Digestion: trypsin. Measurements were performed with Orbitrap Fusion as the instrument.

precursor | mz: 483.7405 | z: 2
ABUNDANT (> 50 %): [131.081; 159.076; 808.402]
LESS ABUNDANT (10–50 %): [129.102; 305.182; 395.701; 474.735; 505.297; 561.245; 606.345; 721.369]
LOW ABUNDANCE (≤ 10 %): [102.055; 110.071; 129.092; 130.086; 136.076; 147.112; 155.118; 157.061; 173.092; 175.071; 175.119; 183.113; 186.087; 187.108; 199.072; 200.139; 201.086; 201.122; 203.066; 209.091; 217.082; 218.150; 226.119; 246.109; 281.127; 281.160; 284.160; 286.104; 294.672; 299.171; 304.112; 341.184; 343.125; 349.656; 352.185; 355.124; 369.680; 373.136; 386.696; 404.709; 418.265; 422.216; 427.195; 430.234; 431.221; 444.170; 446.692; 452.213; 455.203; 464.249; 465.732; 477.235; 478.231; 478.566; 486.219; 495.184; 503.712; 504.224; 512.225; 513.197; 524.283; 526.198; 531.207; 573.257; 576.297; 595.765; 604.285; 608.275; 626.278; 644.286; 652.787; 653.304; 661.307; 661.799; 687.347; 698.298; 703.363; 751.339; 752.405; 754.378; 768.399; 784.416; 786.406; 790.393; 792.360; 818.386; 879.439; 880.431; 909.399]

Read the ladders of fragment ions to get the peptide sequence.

The precursor is at m/z 483.7405, its charge is 2+, and its neutral mass is 965.466 Da.

Start at 19.018 (water plus a proton) and follow the y series from the C-terminus:
y1 147.112: +128.094 = K
y2 218.150: +71.038 = A
y3 305.182: +87.032 = S
y4 418.265: +113.083 = L/I
y5 505.297: +87.032 = S
y6 606.345: +101.048 = T
y7 721.369: +115.024 = D
y8 808.402: +87.033 = S
y9 879.439: +71.037 = A
From the last y ion up to MH+: 87.03 = S

The b series is read from the N-terminus and starts from a proton (1.007):
b2 159.076: +158.069 = a gap that may be A + S, or G + T (this step gives no order)
b3 246.109: +87.033 = S

Peptide: SASDTSISAK | calculated mass: 965.467 Da. The steps do not tell L from I, so the letters chosen there are not shown by the ladders.

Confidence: firm
Identified fragments: 147.112 (y1) | 218.150 (y2) | 305.182 (y3) | 418.265 (y4) | 505.297 (y5) | 606.345 (y6) | 721.369 (y7) | 808.402 (y8) | 404.709 (y8^2) | 879.439 (y9) | 159.076 (b2) | 246.109 (b3) | 129.102 (y1-H2O) | 130.086 (y1-NH3) | 200.139 (y2-H2O) | 201.122 (y2-NH3) | 294.672 (y6-H2O^2) | 703.363 (y7-H2O) | 352.185 (y7-H2O^2) | 790.393 (y8-H2O) | 395.701 (y8-H2O^2) | 431.221 (y9-H2O^2) | 343.125 (b4-H2O) | 444.170 (b5-H2O) | 531.207 (b6-H2O) | 644.286 (b7-H2O) | 131.081 (a2) | 474.735 (parent-H2O^2) | 175.071 (internal-SD-CO) | 199.072 (internal-DT-H2O) | 203.066 (internal-SD) | 217.082 (internal-DT) | 286.104 (internal-SDT-H2O) | 304.112 (internal-SDT)